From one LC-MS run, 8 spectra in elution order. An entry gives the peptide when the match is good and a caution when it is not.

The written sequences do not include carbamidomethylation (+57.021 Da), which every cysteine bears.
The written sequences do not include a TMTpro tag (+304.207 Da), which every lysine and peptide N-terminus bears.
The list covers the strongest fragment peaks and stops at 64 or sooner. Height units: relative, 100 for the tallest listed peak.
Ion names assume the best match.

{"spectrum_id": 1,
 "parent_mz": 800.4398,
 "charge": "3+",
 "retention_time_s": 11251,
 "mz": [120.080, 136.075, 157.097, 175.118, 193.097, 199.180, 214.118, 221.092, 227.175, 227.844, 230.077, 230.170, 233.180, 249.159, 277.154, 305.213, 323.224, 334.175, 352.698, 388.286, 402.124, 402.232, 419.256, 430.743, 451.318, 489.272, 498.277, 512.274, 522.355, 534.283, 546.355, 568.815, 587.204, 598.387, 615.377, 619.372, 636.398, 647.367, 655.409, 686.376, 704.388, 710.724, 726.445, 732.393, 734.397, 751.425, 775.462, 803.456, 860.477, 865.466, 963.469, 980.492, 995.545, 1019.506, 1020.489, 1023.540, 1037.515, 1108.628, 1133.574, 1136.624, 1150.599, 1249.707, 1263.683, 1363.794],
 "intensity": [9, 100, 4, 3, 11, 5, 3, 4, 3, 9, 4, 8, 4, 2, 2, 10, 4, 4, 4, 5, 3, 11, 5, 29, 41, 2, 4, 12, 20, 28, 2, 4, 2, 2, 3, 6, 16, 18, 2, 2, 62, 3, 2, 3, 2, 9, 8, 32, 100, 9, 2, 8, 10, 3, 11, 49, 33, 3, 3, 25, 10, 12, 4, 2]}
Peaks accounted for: y1+ +K (451.318) | y2+ +A (522.355) | y3+ +N (636.398) | y4+ +D (751.425) | y5+ +N (865.466) | y6+ +D (980.492) | y7+ +G (1037.515) | y8+ +I (1150.599) | y9+ +L (1263.683) | b1+ +N (419.256) | b2+ +D (534.283) | b3+ +L (647.367) | b4+ +G (704.388) | b5+ +V (803.456) | b6+ +G (860.477) | b7+ +Y (1023.540) | b8+ +L (1136.624) | b9+ +L (1249.707) | y4-NH3+ (734.397) | y6-NH3+ (963.469) | y7-H2O+ (1019.506) | y7-NH3+ (1020.489) | y8-NH3+ (1133.574) | b4-H2O+ (686.376) | a3+ (619.372) | a5+ (775.462) | a7+ (995.545) | a8+ (1108.628) | internal GV (157.097) | internal GY-CO (193.097) | internal LL-CO (199.180) | internal GVG (214.118) | internal GY (221.092) | internal LL (227.175) | internal DN (230.077) | internal YL-CO (249.159) | internal YL (277.154) | internal GYL (334.175) | internal GDND (402.124) | imm(Y) (136.075) | whole tag (305.213)
Hits:
1) NDLGVGYLLIGDNDNAK | 99%

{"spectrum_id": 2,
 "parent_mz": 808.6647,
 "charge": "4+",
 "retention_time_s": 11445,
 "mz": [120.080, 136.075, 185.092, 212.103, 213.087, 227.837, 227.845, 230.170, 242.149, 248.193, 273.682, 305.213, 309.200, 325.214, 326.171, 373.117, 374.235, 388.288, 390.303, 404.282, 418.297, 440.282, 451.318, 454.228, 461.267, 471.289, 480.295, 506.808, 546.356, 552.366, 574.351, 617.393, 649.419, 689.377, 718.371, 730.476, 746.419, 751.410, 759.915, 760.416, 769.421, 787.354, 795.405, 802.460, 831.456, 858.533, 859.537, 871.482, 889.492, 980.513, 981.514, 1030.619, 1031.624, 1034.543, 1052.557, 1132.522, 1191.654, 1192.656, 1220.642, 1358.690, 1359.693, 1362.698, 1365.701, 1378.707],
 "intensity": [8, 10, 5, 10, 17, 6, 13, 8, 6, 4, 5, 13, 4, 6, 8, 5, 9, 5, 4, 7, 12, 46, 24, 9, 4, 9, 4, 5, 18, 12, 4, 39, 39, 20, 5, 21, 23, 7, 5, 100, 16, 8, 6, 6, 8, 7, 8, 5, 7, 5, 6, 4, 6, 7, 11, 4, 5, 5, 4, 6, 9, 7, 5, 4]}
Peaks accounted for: y1+ +K (451.318) | y2+ +T (552.366) | y3+ +P (649.419) | y3++ (325.214) | y6+ +GNC (980.513) | y16++ (981.514) | b1+ +I (418.297) | b2+ +Q (546.356) | b3+ +A (617.393) | b4+ +L (730.476) | b5+ +Q (858.533) | y23-H3PO4++ (1358.690) | a1+ (390.303) | internal PDL (326.171) | internal CPD (373.117) | internal PDLQ (454.228) | whole tag (305.213) | b5+ isotope (859.537)
Hits:
1) IQALQT(ph)ACPDLQLSAASVGNCPTK | 65%
2) IQALQTACPDLQLS(ph)AASVGNCPTK | 10%
3) IQALQTACPDLQLSAAS(ph)VGNCPTK | 10%

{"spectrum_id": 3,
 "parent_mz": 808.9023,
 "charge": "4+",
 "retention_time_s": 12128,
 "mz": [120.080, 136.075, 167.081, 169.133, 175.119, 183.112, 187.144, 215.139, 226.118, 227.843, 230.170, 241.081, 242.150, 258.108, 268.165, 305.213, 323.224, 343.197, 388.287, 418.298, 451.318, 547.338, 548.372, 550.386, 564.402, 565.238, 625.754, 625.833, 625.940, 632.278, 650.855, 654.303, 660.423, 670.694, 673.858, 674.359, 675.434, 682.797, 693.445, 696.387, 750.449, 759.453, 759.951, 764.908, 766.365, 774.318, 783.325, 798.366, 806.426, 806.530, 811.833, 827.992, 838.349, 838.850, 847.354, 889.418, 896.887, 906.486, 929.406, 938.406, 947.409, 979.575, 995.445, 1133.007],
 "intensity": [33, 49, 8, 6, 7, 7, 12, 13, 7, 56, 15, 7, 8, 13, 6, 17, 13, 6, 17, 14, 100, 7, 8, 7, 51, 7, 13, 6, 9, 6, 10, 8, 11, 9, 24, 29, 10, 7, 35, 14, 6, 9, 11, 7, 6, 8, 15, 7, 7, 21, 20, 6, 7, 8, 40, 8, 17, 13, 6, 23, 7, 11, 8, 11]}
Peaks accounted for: y1+ +K (451.318) | y2+ +L (564.402) | y3+ +E (693.445) | y4+ +L (806.530) | y20++++ (654.303) | b8++ (625.754) | b11++ +LSD (783.325) | b12++ +G (811.833) | b13++ +A (847.354) | b14++ +V (896.887) | b15++ +T (947.409) | y3-H2O+ (675.434) | b11-H2O++ (774.318) | b13-H3PO4++ (798.366) | b13-H2O++ (838.349) | b15-H2O++ (938.406) | b16-NH3++ (995.445) | internal TL-CO (187.144) | internal TL (215.139) | internal LQ (242.150) | internal QE (258.108) | internal TLQ (343.197) | imm(Y) (136.075) | whole tag (305.213) | b13-H2O++ isotope (838.850)
Hits:
1) ARSM(ox)DS(ph)SDLSDGAVTLQEYLELK | 35%
2) ARSM(ox)DSS(ph)DLSDGAVTLQEYLELK | 35%
3) ARS(ph)M(ox)DSSDLSDGAVTLQEYLELK | 10%

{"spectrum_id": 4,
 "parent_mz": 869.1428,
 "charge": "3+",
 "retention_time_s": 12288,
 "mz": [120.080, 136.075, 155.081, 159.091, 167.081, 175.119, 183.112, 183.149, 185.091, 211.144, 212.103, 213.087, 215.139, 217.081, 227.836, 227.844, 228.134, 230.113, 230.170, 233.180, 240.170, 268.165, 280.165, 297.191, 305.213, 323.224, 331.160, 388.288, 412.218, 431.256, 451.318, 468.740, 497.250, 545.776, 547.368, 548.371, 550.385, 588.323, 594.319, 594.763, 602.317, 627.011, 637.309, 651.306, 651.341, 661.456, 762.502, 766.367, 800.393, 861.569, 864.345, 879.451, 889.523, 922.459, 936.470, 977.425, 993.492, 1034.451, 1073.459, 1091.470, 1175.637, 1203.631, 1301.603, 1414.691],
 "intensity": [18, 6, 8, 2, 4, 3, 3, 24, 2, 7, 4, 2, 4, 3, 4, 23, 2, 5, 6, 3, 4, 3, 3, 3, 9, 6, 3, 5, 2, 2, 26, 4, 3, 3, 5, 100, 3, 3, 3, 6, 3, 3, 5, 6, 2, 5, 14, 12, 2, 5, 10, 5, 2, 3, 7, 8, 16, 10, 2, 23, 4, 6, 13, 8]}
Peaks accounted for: y1+ +K (451.318) | y2+ +P (548.371) | y3+ +I (661.456) | y4+ +T (762.502) | y5+ +V (861.569) | b5+ (864.345) | b6+ +L (977.425) | b7+ +G (1034.451) | b8+ +G (1091.470) | b10+ +PI (1301.603) | b11+ +I (1414.691) | b2-H3PO4+ (431.256) | b3-H3PO4+ (594.319) | b4-H3PO4+ (651.341) | b5-H3PO4+ (766.367) | b6-H3PO4+ (879.451) | b7-H3PO4+ (936.470) | b8-H3PO4+ (993.492) | b8-H2O+ (1073.459) | b10-H3PO4+ (1203.631) | internal GP (155.081) | internal PI-CO (183.149) | internal PI (211.144) | internal GGP (212.103) | internal IT (215.139) | internal QV (228.134) | internal TQ (230.113) | internal GPI (268.165) | internal TTQ (331.160) | imm(Y) (136.075) | whole tag (305.213)
Hits:
1) GS(ph)YGDLGGPIITTQVTIPK | 99%

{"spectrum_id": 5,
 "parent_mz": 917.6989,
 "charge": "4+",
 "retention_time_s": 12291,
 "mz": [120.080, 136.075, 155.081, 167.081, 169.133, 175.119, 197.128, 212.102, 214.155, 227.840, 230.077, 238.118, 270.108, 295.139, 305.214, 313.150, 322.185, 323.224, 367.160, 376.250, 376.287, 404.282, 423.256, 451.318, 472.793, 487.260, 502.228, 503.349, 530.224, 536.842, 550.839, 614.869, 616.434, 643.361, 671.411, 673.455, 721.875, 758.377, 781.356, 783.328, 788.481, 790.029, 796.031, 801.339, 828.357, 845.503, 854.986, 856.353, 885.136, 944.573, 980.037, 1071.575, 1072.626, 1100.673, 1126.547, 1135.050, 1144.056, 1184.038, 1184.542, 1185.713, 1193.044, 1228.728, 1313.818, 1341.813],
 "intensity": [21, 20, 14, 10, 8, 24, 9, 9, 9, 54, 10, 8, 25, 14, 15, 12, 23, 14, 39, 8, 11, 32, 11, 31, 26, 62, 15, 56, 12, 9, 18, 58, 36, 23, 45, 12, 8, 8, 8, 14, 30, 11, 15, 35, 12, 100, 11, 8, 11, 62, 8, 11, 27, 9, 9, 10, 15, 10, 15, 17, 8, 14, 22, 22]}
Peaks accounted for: y1+ +R (175.119) | y5+ (487.260) | y8+ +STT(ph) (856.353) | b6+ (944.573) | b6++ (472.793) | b8+ +GV (1100.673) | b8++ (550.839) | b9+ +Q (1228.728) | b9++ (614.869) | b10+ +L (1341.813) | b10++ (671.411) | y8-H3PO4+ (758.377) | b18-H3PO4++ (1071.575) | a10+ (1313.818) | internal PGG (212.102) | internal GDG (230.077) | internal PGD (270.108) | internal PGGT (313.150) | internal PPGD (367.160) | internal PPGDY (530.224) | imm(F) (120.080) | imm(Y) (136.075) | whole tag (305.214)
Hits:
1) RVVLGDGVQLPPGDYSTT(ph)PGGTLFSTT(ph)PGGTR | 20%
2) RVVLGDGVQLPPGDYS(ph)TTPGGTLFSTT(ph)PGGTR | 20%
3) RVVLGDGVQLPPGDYSTT(ph)PGGTLFS(ph)TTPGGTR | 10%
4) RVVLGDGVQLPPGDYS(ph)TTPGGTLFS(ph)TTPGGTR | 10%

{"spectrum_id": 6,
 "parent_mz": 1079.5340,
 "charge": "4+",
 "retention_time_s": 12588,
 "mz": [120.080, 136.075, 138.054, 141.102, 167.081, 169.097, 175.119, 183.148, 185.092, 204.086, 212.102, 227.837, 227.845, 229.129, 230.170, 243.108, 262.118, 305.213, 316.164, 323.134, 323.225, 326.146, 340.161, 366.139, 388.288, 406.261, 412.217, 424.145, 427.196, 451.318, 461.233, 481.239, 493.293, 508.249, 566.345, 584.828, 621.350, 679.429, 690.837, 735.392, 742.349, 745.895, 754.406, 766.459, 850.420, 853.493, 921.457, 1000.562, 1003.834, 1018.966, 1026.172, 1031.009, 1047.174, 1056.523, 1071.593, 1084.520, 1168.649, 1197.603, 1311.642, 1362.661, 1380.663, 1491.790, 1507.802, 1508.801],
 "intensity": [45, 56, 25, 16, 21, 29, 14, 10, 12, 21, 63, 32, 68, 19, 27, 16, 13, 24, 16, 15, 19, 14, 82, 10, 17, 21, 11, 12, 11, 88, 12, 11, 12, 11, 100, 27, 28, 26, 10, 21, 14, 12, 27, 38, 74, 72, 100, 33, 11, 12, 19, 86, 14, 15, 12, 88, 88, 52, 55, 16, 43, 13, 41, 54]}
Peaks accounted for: y1+ +K (451.318) | y2+ +D (566.345) | y3+ +I (679.429) | y4+ +S (766.459) | y5+ +S (853.493) | y6+ +F (1000.562) | y7+ +A (1071.593) | y8+ +P (1168.649) | y8++ (584.828) | y11+ +PNQ (1507.802) | y11++ (754.406) | b1+ +T (406.261) | b2+ +S (493.293) | b3+ +Q (621.350) | b4+ +N (735.392) | b5+ +D (850.420) | b6+ +A (921.457) | b7+ +Y (1084.520) | b8+ +L (1197.603) | b9+ +N (1311.642) | y11-NH3++ (745.895) | b10-H3PO4+ (1380.663) | a7+ (1056.523) | internal PA-CO (141.102) | internal PS-H2O (167.081) | internal PA (169.097) | internal PS (185.092) | internal PN (212.102) | internal QN (243.108) | internal NF (262.118) | internal PAF (316.164) | internal PNQ (340.161) | internal PSLN (412.217) | internal PNQPA (508.249) | imm(F) (120.080) | imm(Y) (136.075) | whole tag (305.213) | y11+ isotope (1508.801)
Hits:
1) TSQNDAYLNS(ph)PSLNFVTDNQTLPNQPAFSSIDK | 95%

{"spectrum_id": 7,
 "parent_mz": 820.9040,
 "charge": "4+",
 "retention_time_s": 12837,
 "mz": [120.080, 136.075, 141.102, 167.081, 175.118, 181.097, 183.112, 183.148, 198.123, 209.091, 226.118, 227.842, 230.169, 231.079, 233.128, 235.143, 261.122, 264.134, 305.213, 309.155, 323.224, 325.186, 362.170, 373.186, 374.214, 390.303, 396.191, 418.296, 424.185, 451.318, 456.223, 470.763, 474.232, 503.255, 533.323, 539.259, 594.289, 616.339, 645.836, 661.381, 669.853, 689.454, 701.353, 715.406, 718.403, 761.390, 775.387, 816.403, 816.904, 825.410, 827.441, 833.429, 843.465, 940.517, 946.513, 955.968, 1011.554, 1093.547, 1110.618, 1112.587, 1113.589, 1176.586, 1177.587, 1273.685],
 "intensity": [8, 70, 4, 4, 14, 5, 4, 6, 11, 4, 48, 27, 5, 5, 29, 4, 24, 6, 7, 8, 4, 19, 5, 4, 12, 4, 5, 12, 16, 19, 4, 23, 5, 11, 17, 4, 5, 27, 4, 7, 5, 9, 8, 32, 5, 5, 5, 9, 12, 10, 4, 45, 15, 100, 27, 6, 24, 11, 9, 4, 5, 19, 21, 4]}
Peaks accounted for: y1+ +R (175.118) | y3+ +AQ (374.214) | y4+ +E (503.255) | y5+ +L (616.339) | y6+ +V (715.406) | y7+ +Q (843.465) | y8+ +P (940.517) | y8++ (470.763) | y9+ +A (1011.554) | y10+ +V (1110.618) | y11+ +Y (1273.685) | b1+ +I (418.296) | b2+ +D (533.323) | b3+ +Q (661.381) | b4+ +G (718.403) | b5+ +D (833.429) | b6+ +L (946.513) | b7+ +M(ox) (1093.547) | b8-H3PO4+ (1176.586) | a1+ (390.303) | p-H2O++++ (816.403) | internal PQ-CO (198.123) | internal PQ (226.118) | internal PY-CO (233.128) | internal PY (261.122) | internal PQV (325.186) | internal TPY (362.170) | internal PQF (373.186) | internal PYY (424.185) | internal PQFT (474.232) | internal PYYVA (594.289) | imm(F) (120.080) | imm(Y) (136.075) | whole tag (305.213) | b8-H3PO4+ isotope (1177.587)
Hits:
1) IDQGDLM(ox)T(ph)PQFTPYYVAPQVLEAQR | 90%
2) IDQGDLM(ox)TPQFT(ph)PYYVAPQVLEAQR | 10%

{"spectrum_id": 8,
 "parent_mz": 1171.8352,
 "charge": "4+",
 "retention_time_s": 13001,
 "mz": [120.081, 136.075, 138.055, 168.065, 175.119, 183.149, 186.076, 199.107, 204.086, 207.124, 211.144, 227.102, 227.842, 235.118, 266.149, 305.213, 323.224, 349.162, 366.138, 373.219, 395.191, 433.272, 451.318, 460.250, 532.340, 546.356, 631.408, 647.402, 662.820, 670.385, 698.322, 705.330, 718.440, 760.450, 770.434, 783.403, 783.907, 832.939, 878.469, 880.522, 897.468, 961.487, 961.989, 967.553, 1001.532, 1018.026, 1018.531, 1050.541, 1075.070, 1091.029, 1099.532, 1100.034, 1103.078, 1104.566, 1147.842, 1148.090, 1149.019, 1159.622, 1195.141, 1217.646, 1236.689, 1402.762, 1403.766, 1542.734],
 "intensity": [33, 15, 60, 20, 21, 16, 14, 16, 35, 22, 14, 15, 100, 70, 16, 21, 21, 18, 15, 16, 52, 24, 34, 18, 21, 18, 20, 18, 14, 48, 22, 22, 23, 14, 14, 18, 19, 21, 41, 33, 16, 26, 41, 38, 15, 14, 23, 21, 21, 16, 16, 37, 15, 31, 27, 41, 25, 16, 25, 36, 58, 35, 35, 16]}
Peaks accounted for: y1+ +R (175.119) | y3+ +PT (373.219) | y4+ +S (460.250) | y6+ +PL (670.385) | y8+ +PL (880.522) | y9+ +S (967.553) | y12+ +PTA (1236.689) | b1+ +Q (433.272) | b2+ +L (546.356) | b3+ +T (647.402) | b4+ +A (718.440) | b5+ +C (878.469) | b7+ +PE (1104.566) | b8+ +L (1217.646) | b11++ +PHN (783.403) | b12++ +V (832.939) | b14++ +QE (961.487) | b15++ +I (1018.026) | b17++ +LG (1103.078) | b18++ +L (1159.622) | b19++ +A (1195.141) | y14-H3PO4+ (1402.762) | y21-H3PO4++ (1099.532) | internal APP (266.149) | internal PHN (349.162) | internal PPAE (395.191) | internal PHNVQE (705.330) | whole tag (305.213) | b11++ isotope (783.907) | b14++ isotope (961.989) | b15++ isotope (1018.531) | y21-H3PO4++ isotope (1100.034) | y14-H3PO4+ isotope (1403.766)
Hits:
1) QLTACPELPHNVQEILGLAPPAEPHS(ph)PS(ph)PTASPLPLSPTR | 99%

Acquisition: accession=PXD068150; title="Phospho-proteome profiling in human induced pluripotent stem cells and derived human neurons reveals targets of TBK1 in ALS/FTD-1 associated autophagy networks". This sample is of Homo sapiens origin. The study identifies TBK1 phosphorylation targets linked to ALS/FTD by comparing isogenic induced pluripotent stem cell lines with different TBK1 genotypes, both as proliferating stem cells and as induced excitatory neurons. Samples were multiplexed with TMTpro 18-plex labels and analysed by phosphoproteomics normalised to protein abundance. The digest was prepared with trypsin. Frag. method: HCD.